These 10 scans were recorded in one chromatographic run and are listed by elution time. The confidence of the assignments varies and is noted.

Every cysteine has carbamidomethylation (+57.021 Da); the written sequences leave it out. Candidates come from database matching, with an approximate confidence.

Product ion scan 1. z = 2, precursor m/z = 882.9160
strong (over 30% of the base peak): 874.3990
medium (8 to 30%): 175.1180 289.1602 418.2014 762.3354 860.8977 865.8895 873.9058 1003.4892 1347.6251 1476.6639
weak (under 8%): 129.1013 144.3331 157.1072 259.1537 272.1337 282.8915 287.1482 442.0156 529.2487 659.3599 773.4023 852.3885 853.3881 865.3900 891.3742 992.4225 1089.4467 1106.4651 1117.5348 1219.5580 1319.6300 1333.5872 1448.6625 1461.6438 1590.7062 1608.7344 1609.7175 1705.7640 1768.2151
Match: RFQNINTENTEENR
Match probability: 99%
Close rivals: none
Matched peaks:
mz,ion
874.3990,prec-NH3^2
289.1602,y2
175.1180,y1
1476.6639,b12
873.9058,prec-H2O^2
1003.4892,b8
418.2014,y3
1347.6251,b11
762.3354,y6
272.1337,y2-NH3
1590.7062,b13
659.3599,b5
157.1072,y1-H2O
1106.4651,y9
1117.5348,b9
1461.6438,y12
1333.5872,y11
1219.5580,y10
529.2487,b4-NH3
1448.6625,a12
992.4225,y8
287.1482,b2-NH3
773.4023,b6
1089.4467,y9-NH3
1319.6300,a11
891.3742,y7

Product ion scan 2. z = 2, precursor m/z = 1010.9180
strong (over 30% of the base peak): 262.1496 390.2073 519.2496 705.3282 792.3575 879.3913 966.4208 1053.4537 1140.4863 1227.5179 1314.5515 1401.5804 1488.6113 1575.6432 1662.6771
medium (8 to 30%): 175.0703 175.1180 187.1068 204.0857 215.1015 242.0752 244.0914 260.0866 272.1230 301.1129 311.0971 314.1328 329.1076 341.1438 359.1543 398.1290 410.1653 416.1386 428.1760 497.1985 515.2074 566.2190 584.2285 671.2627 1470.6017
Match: VDGSSSSSSSSSSSSWEQSR
Match probability: 99%
Close rivals: none
Matched peaks:
mz,ion
1227.5179,y11
1401.5804,y13
1140.4863,y10
1314.5515,y12
1053.4537,y9
1488.6113,y14
390.2073,y3
966.4208,y8
519.2496,y4
879.3913,y7
792.3575,y6
1575.6432,y15
262.1496,y2
705.3282,y5
1662.6771,y16
215.1015,b2
272.1230,b3
428.1760,b5-H2O
175.1180,y1
515.2074,b6-H2O
341.1438,b4-H2O
187.1068,a2
359.1543,b4
260.0866,internal DGS
242.0752,internal DGS-H2O
175.0703,internal SS
1470.6017,y14-H2O

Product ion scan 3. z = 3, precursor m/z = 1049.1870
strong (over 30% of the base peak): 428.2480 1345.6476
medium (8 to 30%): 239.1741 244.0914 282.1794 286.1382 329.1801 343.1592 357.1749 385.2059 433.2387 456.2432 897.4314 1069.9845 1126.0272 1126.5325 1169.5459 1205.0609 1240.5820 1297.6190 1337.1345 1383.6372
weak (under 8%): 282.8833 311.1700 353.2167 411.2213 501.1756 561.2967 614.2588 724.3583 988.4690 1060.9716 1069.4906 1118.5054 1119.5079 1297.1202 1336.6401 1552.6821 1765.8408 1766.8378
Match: VADGLPLAASIQEDEQSGRDLQQYQSQAK
Match probability: 90%
Close rivals: none
Matched peaks:
mz,ion
1345.6476,y24^2
428.2480,a5
357.1749,internal DLQ
1205.0609,y21^2
286.1382,b3
1240.5820,y22^2
329.1801,y3-NH3
1169.5459,y20^2
343.1592,b4
282.1794,internal PLA
1126.5325,y19^2 iso1
433.2387,y4
1337.1345,y24-NH3^2
1297.6190,y23^2 iso1
244.0914,internal ADG
456.2432,b5
1069.9845,y18^2 iso1
1126.0272,y19^2
1336.6401,y24-H2O^2
353.2167,internal PLAA
724.3583,y6
1297.1202,y23^2
1766.8378,y15 iso1
561.2967,y5
1069.4906,y18^2
1060.9716,y18-NH3^2
1765.8408,y15

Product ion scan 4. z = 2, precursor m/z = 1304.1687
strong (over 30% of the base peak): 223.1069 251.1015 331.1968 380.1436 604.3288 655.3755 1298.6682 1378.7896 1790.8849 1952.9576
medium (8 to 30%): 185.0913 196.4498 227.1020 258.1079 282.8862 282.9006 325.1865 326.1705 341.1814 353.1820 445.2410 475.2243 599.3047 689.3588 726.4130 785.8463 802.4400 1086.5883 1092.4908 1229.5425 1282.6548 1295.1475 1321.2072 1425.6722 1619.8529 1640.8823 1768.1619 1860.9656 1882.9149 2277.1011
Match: EQLQTFSEEHPVLLTEAPLNPSK
Match probability: 90%
Close rivals: none
Matched peaks:
mz,ion
331.1968,y3
655.3755,y6
1378.7896,y13
1952.9576,b17
1229.5425,b10
325.1865,internal PLN
726.4130,y7
353.1820,b3-H2O
445.2410,y4
1092.4908,b9
1425.6722,b12
258.1079,b2
1860.9656,y17

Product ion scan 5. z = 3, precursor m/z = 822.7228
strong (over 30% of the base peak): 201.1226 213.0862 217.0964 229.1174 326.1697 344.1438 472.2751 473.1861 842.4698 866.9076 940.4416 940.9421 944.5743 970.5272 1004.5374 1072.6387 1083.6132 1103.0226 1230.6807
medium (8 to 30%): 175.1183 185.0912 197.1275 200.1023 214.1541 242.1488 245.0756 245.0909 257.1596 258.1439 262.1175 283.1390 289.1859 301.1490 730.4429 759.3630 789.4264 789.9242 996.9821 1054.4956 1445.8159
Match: FNPDIFSPGVRFPDDSADDVQK
Match probability: 60%
Close rivals: something else (prob. 40%)
Matched peaks:
mz,ion
940.9421,y17^2 iso1
940.4416,y17^2
866.9076,y16^2
1103.0226,y20^2
262.1175,b2
996.9821,y18^2
258.1439,y2-NH3
245.0909,b2-NH3
1054.4956,y19^2
257.1596,y2-H2O

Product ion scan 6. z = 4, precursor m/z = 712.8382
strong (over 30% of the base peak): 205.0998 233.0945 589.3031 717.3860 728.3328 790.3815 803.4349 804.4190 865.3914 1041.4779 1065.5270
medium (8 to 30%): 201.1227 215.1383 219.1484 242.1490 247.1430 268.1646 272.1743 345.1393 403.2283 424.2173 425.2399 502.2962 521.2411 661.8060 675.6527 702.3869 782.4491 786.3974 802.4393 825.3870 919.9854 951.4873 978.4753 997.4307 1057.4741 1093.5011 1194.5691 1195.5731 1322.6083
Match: TMLVTHMQDLQEVTQDLHYENFR
Match probability: 90%
Close rivals: none
Matched peaks:
mz,ion
205.0998,a2
865.3914,y6
728.3328,y5
233.0945,b2
1322.6083,y10
345.1393,internal TQD
1057.4741,b9
978.4753,y7
661.8060,y10^2
1093.5011,y8

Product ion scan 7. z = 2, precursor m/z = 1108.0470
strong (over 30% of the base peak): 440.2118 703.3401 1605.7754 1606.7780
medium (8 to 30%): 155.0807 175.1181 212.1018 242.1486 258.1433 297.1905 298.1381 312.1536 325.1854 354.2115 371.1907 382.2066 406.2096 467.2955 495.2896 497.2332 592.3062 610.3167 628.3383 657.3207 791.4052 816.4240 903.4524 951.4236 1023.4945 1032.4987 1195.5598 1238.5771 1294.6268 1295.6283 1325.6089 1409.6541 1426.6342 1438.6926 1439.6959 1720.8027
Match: LGPGGLDPVDVYESLPAEMQK
Match probability: 99%
Close rivals: none
Matched peaks:
mz,ion
703.3401,y6
440.2118,internal PGGLD
1606.7780,y14 iso1
1605.7754,y14
610.3167,b7
1195.5598,y10
903.4524,y8
298.1381,internal PAE
406.2096,y3
212.1018,internal GPG
467.2955,a6
354.2115,a5
382.2066,b5
1409.6541,y12
1295.6283,y11 iso1
325.1854,b4
495.2896,b6
816.4240,y7
1032.4987,y9
1720.8027,y15
297.1905,a4
312.1536,internal DPV
1294.6268,y11
592.3062,b7-H2O
258.1433,y2-NH3
155.0807,internal GP

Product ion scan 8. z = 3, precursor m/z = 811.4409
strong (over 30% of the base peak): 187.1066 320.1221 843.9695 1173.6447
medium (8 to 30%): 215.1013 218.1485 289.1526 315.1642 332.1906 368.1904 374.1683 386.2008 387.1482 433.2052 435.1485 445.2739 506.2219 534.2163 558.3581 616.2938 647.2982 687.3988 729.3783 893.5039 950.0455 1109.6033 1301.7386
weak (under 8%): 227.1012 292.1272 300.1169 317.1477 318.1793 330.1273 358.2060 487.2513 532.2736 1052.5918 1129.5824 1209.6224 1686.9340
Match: DVDGFLVGGASLKPEFIEIINAK
Match probability: 99%
Close rivals: none
Matched peaks:
mz,ion
187.1066,a2
1173.6447,y10
843.9695,y16^2
320.1221,internal DGF
215.1013,b2
893.5039,y17^2
332.1906,y3
950.0455,y18^2
1109.6033,y21^2
433.2052,internal DGFL
445.2739,y4
506.2219,a5
387.1482,b4
1301.7386,y11
218.1485,y2
729.3783,internal PEFIEI
534.2163,b5
374.1683,internal PEF
616.2938,internal PEFIE
558.3581,y5
647.2982,b6
687.3988,y6
315.1642,y3-NH3
227.1012,internal PE
318.1793,internal GFL
330.1273,b3
1686.9340,y16
487.2513,internal PEFI

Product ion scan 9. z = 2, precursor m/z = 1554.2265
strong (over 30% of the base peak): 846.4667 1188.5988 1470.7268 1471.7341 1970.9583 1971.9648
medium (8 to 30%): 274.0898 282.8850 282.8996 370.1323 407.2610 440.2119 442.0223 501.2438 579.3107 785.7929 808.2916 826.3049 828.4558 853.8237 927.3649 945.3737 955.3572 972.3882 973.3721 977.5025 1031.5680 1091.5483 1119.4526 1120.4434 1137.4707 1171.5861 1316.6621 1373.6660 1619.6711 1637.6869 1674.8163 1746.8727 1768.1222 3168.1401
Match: QSGGGGGGGGGGGFFPGAAGFPGGAPGGMPGLGDFLK
Match probability: 90%
Close rivals: none
Matched peaks:
mz,ion
1188.5988,y12
846.4667,y8
1471.7341,y16 iso1
1470.7268,y16
1971.9648,y22 iso1
1970.9583,y22
579.3107,y5
1137.4707,b15
1171.5861,y12-NH3
1120.4434,b15-NH3
1119.4526,b15-H2O
973.3721,b14-NH3
1674.8163,y18
1316.6621,y14
1637.6869,b21
828.4558,y8-H2O
440.2119,internal PGLGD
407.2610,y3
501.2438,internal PGAAGF
1373.6660,y15
826.3049,b13-NH3
1091.5483,y11
972.3882,b14-H2O
977.5025,y9
370.1323,b5-NH3
1619.6711,b21-H2O

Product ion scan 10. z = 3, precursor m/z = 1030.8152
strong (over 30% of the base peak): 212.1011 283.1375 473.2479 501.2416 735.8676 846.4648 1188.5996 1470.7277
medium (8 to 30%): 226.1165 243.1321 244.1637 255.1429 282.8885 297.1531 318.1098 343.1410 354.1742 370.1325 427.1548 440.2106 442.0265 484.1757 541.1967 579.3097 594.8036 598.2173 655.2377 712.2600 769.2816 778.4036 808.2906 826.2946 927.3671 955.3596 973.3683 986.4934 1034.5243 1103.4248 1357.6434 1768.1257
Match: (pyro)-QSGGGGGGGGGGGFFPGAAGFPGGAPGGMPGLGDFLK
Match probability: 90%
Close rivals: none
Matched peaks:
mz,ion
846.4648,y8
1188.5996,y12
1470.7277,y16
212.1011,internal PGG
283.1375,internal PGGA
735.8676,y16^2
501.2416,internal PGAAGF
826.2946,b13
973.3683,b14
712.2600,b11
655.2377,b10
226.1165,internal PGA
354.1742,internal PGAAG
427.1548,b6
808.2906,b13-H2O
955.3596,b14-H2O
370.1325,b5
541.1967,b8
484.1757,b7
598.2173,b9
769.2816,b12
440.2106,internal PGLGD
297.1531,internal PGAA
343.1410,internal PGGM
579.3097,y5
1034.5243,y10
594.8036,y12^2

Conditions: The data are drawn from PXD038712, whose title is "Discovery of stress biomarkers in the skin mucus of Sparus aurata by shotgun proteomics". Organism: Sparus aurata. Experimental condition: material: skin mucus; treatment: hypoxia. Digestion protease: trypsin. These spectra were measured on Q Exactive.